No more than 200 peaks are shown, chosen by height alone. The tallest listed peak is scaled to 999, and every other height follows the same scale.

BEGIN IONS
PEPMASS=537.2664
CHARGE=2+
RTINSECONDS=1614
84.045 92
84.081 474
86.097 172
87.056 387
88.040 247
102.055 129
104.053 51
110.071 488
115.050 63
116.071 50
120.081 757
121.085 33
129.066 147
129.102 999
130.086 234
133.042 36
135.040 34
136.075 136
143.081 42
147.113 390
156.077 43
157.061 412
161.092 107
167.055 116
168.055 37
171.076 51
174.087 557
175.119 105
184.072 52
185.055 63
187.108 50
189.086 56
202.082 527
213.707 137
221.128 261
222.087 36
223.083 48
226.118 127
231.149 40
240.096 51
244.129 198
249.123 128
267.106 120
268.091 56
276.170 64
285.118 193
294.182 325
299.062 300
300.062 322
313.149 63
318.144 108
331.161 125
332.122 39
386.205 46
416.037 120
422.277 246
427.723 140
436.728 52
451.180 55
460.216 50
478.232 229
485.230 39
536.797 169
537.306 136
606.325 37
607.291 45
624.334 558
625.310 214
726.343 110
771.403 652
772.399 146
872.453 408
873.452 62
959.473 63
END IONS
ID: NSTFSDKFK [near certain]
Mods: none
Precursor mass error: -0.6 ppm
Explained intensity: 66%
Backbone bonds with an ion: 7 of 8
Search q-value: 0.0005
Neutral mass: 1072.518 Da
Order not fixed by the main ion series: S5-D6
Interpreted peaks: y1 = 147.113 | y2 = 294.182 | y3 = 422.277 | y5 = 624.334 | y6 = 771.403 | y6^2+ = 386.205 | y7 = 872.453 | y7^2+ = 436.728 | y8 = 959.473 | b2 = 202.082 | y1-18 = 129.102 | y1-17 = 130.086 | y2-18 = 276.170 | y5-18 = 606.325 | y7-18^2+ = 427.723 | b2-18 = 184.072 | b2-17 = 185.055 | b3-18 = 285.118 | a1 = 87.056 | a2 = 174.087 | int(ST-28) = 161.092 | int(ST-18) = 171.076 | int(ST) = 189.086 | int(TF-28) = 221.128 | int(DK) = 244.129 | int(TF) = 249.123 | int(SDK-18) = 313.149 | int(SDK) = 331.161 | int(TFSD) = 451.180 | int(FSDK) = 478.232 | K-17 immonium = 84.081 | D immonium = 88.040 | F immonium = 120.081 | F immonium iso1 = 121.085 | y7 iso1 = 873.452

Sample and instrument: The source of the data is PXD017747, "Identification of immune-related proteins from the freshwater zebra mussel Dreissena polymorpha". Source species: Dreissena polymorpha. The peptides come from proteins digested with trypsin. Analysis was carried out on Q Exactive HF.